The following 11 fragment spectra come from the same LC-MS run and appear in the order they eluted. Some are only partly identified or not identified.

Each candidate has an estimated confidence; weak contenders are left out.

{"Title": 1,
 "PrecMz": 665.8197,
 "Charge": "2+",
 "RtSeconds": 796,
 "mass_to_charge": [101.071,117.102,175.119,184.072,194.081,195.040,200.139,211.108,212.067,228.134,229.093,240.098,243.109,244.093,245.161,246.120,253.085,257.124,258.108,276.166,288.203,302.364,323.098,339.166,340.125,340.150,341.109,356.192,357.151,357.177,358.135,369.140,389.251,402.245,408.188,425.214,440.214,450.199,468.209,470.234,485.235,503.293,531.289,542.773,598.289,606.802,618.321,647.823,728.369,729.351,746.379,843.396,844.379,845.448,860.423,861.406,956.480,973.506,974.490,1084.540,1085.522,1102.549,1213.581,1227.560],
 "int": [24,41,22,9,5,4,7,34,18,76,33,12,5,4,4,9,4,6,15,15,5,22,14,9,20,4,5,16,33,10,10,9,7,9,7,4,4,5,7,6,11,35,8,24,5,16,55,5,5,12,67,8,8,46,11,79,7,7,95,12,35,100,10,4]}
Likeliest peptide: NNQIN[+0.9840]QSENLR
Confidence: 99%
Chemical formula: C52H87N19O22; Error: -1.8 ppm; Intensity explained: 67%
Assignments: 101.071: Imm-Q, 175.119: y1, 200.139: internal NL-CO, 212.067: b2-NH3, 228.134: internal NL, 229.093: b2, 243.109: internal NQ, 244.093: internal N[+0.9840]Q, 288.203: y2, 340.125: b3-NH3, 356.192: internal NQI, 357.151: b3, 357.177: internal QIN[+0.9840], 402.245: y3, 470.234: b4, 485.235: internal QIN[+0.9840]Q, 531.289: y4, 542.773: y9-H2O++, 618.321: y5, 728.369: y6-H2O, 729.351: y6-NH3, 746.379: y6, 843.396: y7-H2O, 844.379: y7-NH3, 861.406: y7, 956.480: y8-H2O, 974.490: y8, 1084.540: y9-H2O, 1085.522: y9-NH3, 1102.549: y9

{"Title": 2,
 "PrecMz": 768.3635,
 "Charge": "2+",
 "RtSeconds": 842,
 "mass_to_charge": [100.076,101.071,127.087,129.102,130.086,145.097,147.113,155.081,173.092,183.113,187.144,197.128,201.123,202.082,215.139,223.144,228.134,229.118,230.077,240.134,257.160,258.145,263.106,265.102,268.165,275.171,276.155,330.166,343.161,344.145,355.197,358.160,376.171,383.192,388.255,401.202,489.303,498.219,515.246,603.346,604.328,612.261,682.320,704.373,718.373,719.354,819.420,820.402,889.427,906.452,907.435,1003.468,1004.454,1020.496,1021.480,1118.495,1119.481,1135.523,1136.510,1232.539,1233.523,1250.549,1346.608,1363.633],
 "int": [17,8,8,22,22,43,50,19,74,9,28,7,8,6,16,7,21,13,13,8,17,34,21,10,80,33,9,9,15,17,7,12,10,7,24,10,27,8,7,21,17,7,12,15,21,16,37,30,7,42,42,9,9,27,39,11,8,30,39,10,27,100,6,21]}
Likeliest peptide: ATLNDNSTDN[+0.9840]TLQK
Confidence: 80%
Not ruled out: ATLNDN[+0.9840]STDNTLQK (prob. 10%)
Assignments, taking the likeliest candidate: 101.071: Imm-Q, 129.102: y1-H2O, 130.086: y1-NH3, 145.097: a2, 147.113: y1, 155.081: b2-H2O, 173.092: b2, 187.144: internal TL-CO, 197.128: internal TL-H2O, 202.082: internal NS, 215.139: internal TL, 228.134: internal LN, 230.077: internal ND, 257.160: y2-H2O, 258.145: y2-NH3, 268.165: b3-H2O, 275.171: y2, 330.166: internal N[+0.9840]TL, 343.161: internal LND, 383.192: b4-NH3, 388.255: y3, 489.303: y4, 498.219: b5-NH3, 515.246: b5, 604.328: y5, 612.261: b6-NH3, 682.320: y12++, 719.354: y6, 820.402: y7, 889.427: y8-H2O, 907.435: y8, 1003.468: y9-H2O, 1004.454: y9-NH3, 1021.480: y9, 1118.495: y10-H2O, 1119.481: y10-NH3, 1136.510: y10, 1232.539: y11-H2O, 1233.523: y11-NH3, 1250.549: y11, 1346.608: y12-NH3, 1363.633: y12

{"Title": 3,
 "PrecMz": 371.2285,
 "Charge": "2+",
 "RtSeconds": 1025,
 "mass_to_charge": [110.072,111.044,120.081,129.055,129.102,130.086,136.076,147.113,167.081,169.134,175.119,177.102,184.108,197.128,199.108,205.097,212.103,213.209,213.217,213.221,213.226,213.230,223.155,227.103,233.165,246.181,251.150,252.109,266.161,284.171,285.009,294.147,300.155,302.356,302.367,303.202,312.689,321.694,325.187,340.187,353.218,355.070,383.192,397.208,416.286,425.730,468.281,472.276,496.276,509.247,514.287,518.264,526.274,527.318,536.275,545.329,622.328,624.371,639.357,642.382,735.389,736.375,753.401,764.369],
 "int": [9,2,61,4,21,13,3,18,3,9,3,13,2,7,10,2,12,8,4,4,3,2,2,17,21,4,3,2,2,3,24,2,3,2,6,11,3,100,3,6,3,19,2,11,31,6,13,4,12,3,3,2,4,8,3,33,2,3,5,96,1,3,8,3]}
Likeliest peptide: VPELGVK
Confidence: 99%
Chemical formula: C34H60N8O10; Error: -1.1 ppm; Intensity explained: 61%
Assignments: 129.102: y1-H2O, 130.086: y1-NH3, 147.113: y1, 169.134: a2, 197.128: b2, 199.108: internal PE-CO, 227.103: internal PE, 246.181: y2, 300.155: internal ELG, 303.202: y3, 312.689: y6-H2O++, 321.694: y6++, 340.187: internal PEL, 397.208: internal PELG, 416.286: y4, 468.281: a5, 496.276: b5, 527.318: y5-H2O, 545.329: y5, 624.371: y6-H2O, 642.382: y6

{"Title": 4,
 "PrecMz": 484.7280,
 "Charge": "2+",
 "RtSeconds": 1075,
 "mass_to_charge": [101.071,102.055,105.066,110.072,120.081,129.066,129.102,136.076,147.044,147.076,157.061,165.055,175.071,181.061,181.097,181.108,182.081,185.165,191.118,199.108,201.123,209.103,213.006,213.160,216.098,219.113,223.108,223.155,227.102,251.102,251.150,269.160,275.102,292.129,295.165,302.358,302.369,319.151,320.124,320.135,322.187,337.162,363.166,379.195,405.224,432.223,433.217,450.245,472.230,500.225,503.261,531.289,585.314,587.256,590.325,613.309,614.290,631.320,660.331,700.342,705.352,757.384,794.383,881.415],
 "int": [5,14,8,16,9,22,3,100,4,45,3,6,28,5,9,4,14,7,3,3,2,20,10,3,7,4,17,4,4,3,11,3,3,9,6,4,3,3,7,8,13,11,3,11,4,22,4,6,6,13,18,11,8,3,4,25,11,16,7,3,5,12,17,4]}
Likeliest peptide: SSYQAHLY
Confidence: 99%
Chemical formula: C44H61N11O14; Error: +1.5 ppm; Intensity explained: 63%
Assignments: 101.071: Imm-Q, 110.072: Imm-H, 136.076: Imm-Y, 147.076: a2, 157.061: b2-H2O, 175.071: b2, 181.108: internal AH-CO, 182.081: y1, 209.103: internal AH, 223.108: internal SY-CO, 223.155: internal HL-CO, 251.102: internal SY, 251.150: internal HL, 292.129: internal YQ, 295.165: y2, 320.124: b3-H2O, 322.187: internal AHL, 337.162: internal QAH, 363.166: internal YQA, 432.223: y3, 450.245: internal QAHL, 500.225: internal YQAH, 503.261: y4, 614.290: y5-NH3, 631.320: y5, 794.383: y6, 881.415: y7

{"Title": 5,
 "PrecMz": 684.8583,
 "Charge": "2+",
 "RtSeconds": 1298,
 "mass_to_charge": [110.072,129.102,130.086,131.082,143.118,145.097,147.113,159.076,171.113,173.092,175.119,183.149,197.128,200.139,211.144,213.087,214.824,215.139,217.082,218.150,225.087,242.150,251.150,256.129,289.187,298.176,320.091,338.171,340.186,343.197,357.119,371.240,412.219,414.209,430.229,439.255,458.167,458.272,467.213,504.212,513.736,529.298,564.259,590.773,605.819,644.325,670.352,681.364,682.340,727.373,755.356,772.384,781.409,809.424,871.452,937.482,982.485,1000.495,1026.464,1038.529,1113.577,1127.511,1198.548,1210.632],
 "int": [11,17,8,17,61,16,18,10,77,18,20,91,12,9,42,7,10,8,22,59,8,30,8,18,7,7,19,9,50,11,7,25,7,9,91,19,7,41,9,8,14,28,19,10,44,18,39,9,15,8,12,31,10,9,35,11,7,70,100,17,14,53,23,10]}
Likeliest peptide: TDLTQQYVEAAK via the M+2 peak
Confidence: 25%
Assignments: 129.102: y1-H2O, 130.086: y1-NH3, 147.113: y1, 200.139: y2-H2O, 217.082: b2, 218.150: y2, 289.187: y3

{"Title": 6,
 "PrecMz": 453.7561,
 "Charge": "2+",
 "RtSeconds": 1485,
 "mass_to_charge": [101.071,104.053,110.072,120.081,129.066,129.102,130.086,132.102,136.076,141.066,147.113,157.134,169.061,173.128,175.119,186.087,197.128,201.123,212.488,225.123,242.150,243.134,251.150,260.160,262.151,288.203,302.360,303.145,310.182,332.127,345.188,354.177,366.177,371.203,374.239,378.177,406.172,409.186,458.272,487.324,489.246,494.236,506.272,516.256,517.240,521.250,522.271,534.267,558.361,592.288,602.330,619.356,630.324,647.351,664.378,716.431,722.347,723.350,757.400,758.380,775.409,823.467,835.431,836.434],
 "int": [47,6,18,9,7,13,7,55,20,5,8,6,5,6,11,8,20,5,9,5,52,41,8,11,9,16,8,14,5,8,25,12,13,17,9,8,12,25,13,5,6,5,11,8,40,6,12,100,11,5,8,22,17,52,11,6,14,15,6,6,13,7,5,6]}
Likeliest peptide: KGANYIQL
Confidence: 98%
Chemical formula: C41H67N11O12; Error: +0.6 ppm; Intensity explained: 57%
Assignments: 101.071: Imm-Q, 129.066: internal GA, 132.102: y1, 136.076: Imm-Y, 186.087: internal AN, 242.150: y2-H2O, 243.134: y2-NH3, 260.160: y2, 354.177: b4-NH3, 371.203: b4, 406.172: internal GANY, 506.272: a5, 516.256: b5-H2O, 517.240: b5-NH3, 534.267: b5, 619.356: a6, 630.324: b6-NH3, 647.351: b6, 757.400: b7-H2O, 758.380: b7-NH3, 775.409: b7

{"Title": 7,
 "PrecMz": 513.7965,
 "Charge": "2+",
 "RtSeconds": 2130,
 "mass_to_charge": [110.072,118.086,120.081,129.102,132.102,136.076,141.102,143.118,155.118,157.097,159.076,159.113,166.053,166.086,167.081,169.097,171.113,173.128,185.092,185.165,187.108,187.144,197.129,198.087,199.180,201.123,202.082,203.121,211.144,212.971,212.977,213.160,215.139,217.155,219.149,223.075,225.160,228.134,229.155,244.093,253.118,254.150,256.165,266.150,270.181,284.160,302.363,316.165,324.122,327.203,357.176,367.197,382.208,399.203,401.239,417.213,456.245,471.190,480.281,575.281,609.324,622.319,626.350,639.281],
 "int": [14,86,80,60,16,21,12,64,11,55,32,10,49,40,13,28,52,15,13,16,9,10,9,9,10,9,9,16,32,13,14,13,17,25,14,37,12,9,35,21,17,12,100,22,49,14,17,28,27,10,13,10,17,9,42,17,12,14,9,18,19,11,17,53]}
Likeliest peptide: GIVLNEPSVV
Confidence: 99%
Chemical formula: C46H79N11O15; Error: +2.7 ppm; Intensity explained: 28%; Organism: Legionella pneumophila
Assignments: 118.086: y1, 143.118: a2, 171.113: b2, 217.155: y2, 266.150: internal PSV-H2O, 270.181: b3, 284.160: internal PSV, 327.203: internal VLN, 357.176: internal LNE, 401.239: y4, 456.245: internal VLNE, 480.281: b5-NH3, 609.324: b6-NH3, 626.350: b6

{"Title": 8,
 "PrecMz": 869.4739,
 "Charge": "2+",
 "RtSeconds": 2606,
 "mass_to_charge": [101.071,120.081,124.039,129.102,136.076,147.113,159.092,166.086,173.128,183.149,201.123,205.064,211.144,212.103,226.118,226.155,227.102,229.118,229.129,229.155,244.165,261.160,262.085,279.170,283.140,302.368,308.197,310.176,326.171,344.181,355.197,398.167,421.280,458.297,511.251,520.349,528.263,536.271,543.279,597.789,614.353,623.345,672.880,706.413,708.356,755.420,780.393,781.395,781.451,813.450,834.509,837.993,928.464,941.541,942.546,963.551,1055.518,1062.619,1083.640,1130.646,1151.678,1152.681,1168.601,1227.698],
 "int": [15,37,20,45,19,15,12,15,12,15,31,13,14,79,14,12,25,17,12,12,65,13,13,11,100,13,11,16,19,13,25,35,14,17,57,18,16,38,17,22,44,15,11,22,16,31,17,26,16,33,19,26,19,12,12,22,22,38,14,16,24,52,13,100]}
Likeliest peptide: IDPNAPPILVADKEVF
Confidence: 85%
Chemical formula: C81H128N18O24; Error: -0.9 ppm; Intensity explained: 36%; Organism: Legionella pneumophila
Assignments: 120.081: Imm-F, 166.086: y1, 201.123: a2, 229.118: b2, 283.140: internal PNA, 308.197: internal PPI, 326.171: b3, 398.167: internal DPNA, 421.280: internal PPIL, 511.251: b5, 520.349: internal PPILV, 614.353: y11++, 672.880: b13++, 708.356: y6, 755.420: y14++, 1130.646: y10, 1227.698: y11

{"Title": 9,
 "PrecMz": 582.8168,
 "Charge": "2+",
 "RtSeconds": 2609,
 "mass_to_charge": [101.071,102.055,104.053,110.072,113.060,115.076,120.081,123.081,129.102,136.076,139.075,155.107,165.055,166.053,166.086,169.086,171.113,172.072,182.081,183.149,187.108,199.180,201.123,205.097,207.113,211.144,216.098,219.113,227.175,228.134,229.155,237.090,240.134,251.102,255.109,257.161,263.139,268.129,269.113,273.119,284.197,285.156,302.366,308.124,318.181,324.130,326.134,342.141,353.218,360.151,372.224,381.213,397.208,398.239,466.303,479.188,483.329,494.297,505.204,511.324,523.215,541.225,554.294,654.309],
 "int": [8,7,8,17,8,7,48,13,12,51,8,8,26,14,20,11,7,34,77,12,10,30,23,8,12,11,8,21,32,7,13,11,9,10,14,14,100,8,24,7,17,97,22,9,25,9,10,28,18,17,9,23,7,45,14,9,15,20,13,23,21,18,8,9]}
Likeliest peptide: NGILLIGGTGSY
Confidence: 99%
Chemical formula: C52H85N13O17; Error: +0.4 ppm; Intensity explained: 44%
Assignments: 136.076: Imm-Y, 172.072: b2, 182.081: y1, 216.098: internal GGT, 228.134: internal IGG, 251.102: y2-H2O, 257.161: a3, 268.129: b3-NH3, 269.113: y2, 273.119: internal GGTG, 284.197: internal GIL, 285.156: b3, 308.124: y3-H2O, 326.134: y3, 381.213: b4-NH3, 398.239: b4, 483.329: a5, 494.297: b5-NH3, 511.324: b5, 523.215: y6-H2O, 541.225: y6, 654.309: y7

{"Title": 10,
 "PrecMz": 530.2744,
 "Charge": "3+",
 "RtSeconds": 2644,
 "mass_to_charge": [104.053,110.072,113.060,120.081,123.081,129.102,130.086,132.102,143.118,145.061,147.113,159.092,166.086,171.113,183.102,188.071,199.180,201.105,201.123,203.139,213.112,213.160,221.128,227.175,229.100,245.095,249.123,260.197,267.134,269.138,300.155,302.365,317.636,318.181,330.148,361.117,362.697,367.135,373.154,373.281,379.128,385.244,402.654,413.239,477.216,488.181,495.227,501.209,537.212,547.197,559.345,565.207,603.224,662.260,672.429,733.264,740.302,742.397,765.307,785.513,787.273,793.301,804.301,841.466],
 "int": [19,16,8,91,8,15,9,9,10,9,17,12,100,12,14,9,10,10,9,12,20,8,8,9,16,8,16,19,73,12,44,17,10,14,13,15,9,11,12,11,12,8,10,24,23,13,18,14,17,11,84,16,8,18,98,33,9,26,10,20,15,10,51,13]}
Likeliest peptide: MPM[+15.9949]QDNALLGELLK
Confidence: 60%
Not ruled out: M[+15.9949]PMQDNALLGELLK (prob. 40%)
Organism: Legionella pneumophila
Assignments, taking the likeliest candidate: 104.053: Imm-M, 129.102: y1-H2O, 130.086: y1-NH3, 147.113: y1, 201.105: a2, 229.100: b2, 260.197: y2, 300.155: internal LGE, 373.154: internal PM[+15.9949]Q, 373.281: y3, 413.239: internal LLGE, 488.181: internal PM[+15.9949]QD, 559.345: y5, 672.429: y6, 733.264: b6, 740.302: b7-CH4SO, 785.513: y7, 787.273: b7-NH3, 804.301: b7

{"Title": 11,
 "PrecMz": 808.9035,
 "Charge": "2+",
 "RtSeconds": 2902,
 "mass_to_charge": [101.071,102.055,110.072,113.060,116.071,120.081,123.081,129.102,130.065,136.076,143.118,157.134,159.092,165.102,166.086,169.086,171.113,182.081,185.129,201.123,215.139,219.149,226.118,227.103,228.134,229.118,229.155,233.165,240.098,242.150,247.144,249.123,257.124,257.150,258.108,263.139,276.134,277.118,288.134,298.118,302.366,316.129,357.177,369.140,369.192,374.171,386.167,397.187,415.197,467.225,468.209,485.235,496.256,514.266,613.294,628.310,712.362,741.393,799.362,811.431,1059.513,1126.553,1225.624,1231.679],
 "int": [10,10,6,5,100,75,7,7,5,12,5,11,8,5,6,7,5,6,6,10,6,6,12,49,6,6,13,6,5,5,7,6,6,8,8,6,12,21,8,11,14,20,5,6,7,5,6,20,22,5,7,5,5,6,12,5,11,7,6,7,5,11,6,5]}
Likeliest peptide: EWVVGGIQQEVFQ[+0.9840]P
Confidence: 55%
Not ruled out: EWVVGGIQQEVFQP via the M+1 peak (prob. 25%); EWVVGGIQQ[+0.9840]EVFQP (prob. 5%)
Assignments, taking the likeliest candidate: 101.071: Imm-Q, 102.055: a1, 116.071: y1, 120.081: Imm-F, 143.118: internal GI-CO, 159.092: Imm-W, 171.113: internal GI, 201.123: internal EV-CO, 219.149: internal VF-CO, 227.103: y2-H2O, 228.134: internal GGI, 229.118: internal EV, 240.098: internal QE-H2O, 242.150: internal IQ, 247.144: internal VF, 249.123: internal FQ[+0.9840]-CO, 257.124: internal QQ, 258.108: internal QE, 277.118: internal FQ[+0.9840], 288.134: a2, 298.118: b2-H2O, 316.129: b2, 357.177: internal QEV, 374.171: y3-H2O, 386.167: internal QQE, 397.187: b3-H2O, 415.197: b3, 485.235: internal QQEV, 496.256: b4-H2O, 514.266: b4, 628.310: b6, 741.393: b7, 1126.553: b10, 1225.624: b11

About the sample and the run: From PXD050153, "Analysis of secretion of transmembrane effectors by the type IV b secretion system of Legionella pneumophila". Organism: Legionella pneumophila. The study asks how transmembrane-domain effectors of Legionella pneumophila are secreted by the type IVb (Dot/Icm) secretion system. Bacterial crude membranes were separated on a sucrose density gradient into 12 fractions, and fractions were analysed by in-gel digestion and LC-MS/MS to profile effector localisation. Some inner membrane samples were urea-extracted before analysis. Proteolysis was carried out with trypsin. Instrument used: Q Exactive. Fragmentation used: HCD.